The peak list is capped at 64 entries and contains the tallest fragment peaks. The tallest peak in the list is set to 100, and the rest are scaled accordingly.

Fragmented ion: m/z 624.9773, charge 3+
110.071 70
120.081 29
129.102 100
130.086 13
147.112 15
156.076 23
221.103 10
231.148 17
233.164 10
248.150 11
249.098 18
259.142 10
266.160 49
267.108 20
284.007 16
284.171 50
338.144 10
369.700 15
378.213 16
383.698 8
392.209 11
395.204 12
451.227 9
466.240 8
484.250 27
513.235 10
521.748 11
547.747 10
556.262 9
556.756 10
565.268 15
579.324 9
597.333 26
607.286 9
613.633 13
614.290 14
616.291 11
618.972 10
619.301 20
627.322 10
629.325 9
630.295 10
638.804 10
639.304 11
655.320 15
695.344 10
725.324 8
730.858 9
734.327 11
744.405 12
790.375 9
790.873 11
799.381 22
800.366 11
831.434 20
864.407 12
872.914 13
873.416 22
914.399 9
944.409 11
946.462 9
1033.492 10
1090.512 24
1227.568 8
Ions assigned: y1 +K at 147.112, y2 +H at 284.171, y4 +AE at 484.250, y5 +L at 597.333, y6 +F at 744.405, y7 +S at 831.434, y8 +D at 946.462, y9 +S at 1033.492, y10 +G at 1090.512, y11 +H at 1227.568, y11++ at 614.290, y14++ +LQE at 799.381, y15++ +F at 872.914, b6++ at 392.209, b9++ +GSD at 521.748, b10++ +S at 565.268, b11++ +F at 638.804, b12++ +L at 695.344, b13++ +A at 730.858, y1-H2O at 129.102, y1-NH3 at 130.086, y2-H2O at 266.160, y3-H2O at 395.204, y4-H2O at 466.240, y5-H2O at 579.324, y13-NH3++ at 734.327, y14-H2O++ at 790.375, y14-NH3++ at 790.873, y15-NH3++ at 864.407, b2-NH3 at 259.142, b5-NH3 at 629.325, b6-NH3++ at 383.698, b9-NH3++ at 513.235, b10-H2O++ at 556.262, b10-NH3++ at 556.756, precursor-H2O+++ at 618.972, precursor-NH3+++ at 619.301, internal EH-H2O at 249.098, internal EH at 267.108, internal AEH at 338.144, internal LAEH at 451.227, H immonium at 110.071, F immonium at 120.081, b11++ iso1 at 639.304, y15++ iso1 at 873.416
Top candidate: KFLQEHGSDSFLAEHK - almost certain, 99%
Modified residues: none
Calculated monoisotopic mass: 1871.9166 Da
Precursor error: -3.5 ppm
Explained intensity: 78%
Backbone bonds with an ion: 13 of 15
Protein's organism: Homo sapiens
Measured neutral mass: 1871.910 Da
Stretches of unproven order: L3-E5

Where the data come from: Species of origin: Homo sapiens. Fragmentation was carried out by HCD.